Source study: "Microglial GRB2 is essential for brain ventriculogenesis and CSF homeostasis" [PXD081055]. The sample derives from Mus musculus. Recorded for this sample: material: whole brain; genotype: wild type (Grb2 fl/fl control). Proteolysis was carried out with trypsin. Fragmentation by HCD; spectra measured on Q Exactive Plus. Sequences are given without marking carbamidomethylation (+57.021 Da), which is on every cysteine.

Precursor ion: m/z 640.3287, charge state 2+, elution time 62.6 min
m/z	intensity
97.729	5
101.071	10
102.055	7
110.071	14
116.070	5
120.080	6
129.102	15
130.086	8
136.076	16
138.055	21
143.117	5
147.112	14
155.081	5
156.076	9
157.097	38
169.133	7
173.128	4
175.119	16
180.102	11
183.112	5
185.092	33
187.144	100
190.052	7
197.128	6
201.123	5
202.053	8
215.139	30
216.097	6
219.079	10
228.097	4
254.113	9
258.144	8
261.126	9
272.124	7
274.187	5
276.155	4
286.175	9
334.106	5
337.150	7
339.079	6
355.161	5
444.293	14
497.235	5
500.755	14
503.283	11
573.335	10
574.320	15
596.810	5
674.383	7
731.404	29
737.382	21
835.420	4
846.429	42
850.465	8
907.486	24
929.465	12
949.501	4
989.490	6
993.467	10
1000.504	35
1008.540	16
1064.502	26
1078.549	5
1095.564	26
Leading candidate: SPSTGLYANLEK
ID confidence: 99%
Elemental formula: C56H90N14O20; Theoretical neutral mass: 1278.6456 Da; Mass error: -2.1 ppm; Share of listed intensity explained: 35%; Protein: NAD-dependent protein deacetylase sirtuin-2 (Sirt2, Q8VDQ8); Residues: 98-109; Neutral mass: 1278.643 Da
Fragment assignments:
- y1, 147.112
- y2, 276.155
- y4, 503.283
- y5, 574.320
- y6, 737.382
- y7, 850.465
- y8, 907.486
- y9, 1008.540
- y10, 1095.564
- y11²⁺, 596.810
- b2, 185.092
- b3, 272.124
- y1-H2O, 129.102
- y1-NH3, 130.086
- y2-H2O, 258.144
- y10-NH3, 1078.549
- b3-H2O, 254.113
- b4-H2O, 355.161
- a2, 157.097
- Imm-E, 102.055
- Imm-Y, 136.076